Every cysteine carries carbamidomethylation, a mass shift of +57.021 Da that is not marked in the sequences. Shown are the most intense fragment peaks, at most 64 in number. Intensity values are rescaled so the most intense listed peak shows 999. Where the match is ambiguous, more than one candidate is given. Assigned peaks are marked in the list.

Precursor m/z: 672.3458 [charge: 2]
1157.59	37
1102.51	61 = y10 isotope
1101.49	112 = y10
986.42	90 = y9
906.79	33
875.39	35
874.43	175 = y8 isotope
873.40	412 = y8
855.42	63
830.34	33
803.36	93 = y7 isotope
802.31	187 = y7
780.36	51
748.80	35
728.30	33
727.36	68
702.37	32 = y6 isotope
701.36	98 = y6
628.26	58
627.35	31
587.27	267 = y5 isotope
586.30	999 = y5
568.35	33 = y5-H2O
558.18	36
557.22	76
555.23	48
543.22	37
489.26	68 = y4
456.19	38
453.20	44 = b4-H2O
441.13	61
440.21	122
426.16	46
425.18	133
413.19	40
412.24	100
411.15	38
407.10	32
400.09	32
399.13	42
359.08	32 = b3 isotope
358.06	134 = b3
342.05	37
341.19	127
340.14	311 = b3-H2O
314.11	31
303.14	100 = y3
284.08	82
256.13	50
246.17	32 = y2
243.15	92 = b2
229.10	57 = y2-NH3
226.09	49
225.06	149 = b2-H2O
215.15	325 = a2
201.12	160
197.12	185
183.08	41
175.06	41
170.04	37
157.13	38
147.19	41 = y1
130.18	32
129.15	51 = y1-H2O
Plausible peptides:
1. ELDIATDPWGVK [secure, 99%]
Modified residues: none | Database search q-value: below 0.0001 | Protein's organism: Trichodesmium erythraeum | Measured neutral mass: 1342.677 Da

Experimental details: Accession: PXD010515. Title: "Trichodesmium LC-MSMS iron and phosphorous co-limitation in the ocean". The sample was sourced from Trichodesmium erythraeum IMS101. The sample: strain: IMS101. Protein cleavage by trypsin. Recorded on Orbitrap Fusion. Expect fragment mass errors of up to 0.5 m/z.